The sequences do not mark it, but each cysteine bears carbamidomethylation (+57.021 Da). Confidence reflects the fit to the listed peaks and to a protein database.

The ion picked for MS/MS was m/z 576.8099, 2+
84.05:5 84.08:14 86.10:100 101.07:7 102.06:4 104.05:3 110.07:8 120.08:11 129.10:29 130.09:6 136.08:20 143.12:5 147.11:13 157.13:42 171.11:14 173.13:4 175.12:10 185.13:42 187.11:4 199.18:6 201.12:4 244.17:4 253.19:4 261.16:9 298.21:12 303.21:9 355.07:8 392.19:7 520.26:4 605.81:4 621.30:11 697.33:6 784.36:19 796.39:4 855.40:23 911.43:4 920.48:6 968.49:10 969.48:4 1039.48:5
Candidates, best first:
* ALIAYTQMNK (99%)
Mods: none
Theoretical neutral mass: 1151.6009 Da
Precursor mass error: +3.8 ppm
Explained intensity: 75%
Bonds covered: 8 of 9
Residues whose order the peaks leave open: A1-L2
Fragment annotation:
86.10 → immonium L/I
157.13 → a2+
185.13 → b2+
129.10 → y1-H2O+
855.40 → y7+
136.08 → immonium Y
784.36 → y6+
84.08 → immonium K-NH3
147.11 → y1+
298.21 → b3+
621.30 → y5+
968.49 → y8+
261.16 → y2+
101.07 → immonium Q
392.19 → y3+
130.09 → y1-NH3+
84.05 → immonium Q-NH3
520.26 → y4+
104.05 → immonium M

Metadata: Protein digestion was performed with trypsin. These spectra were measured on Q Exactive HF.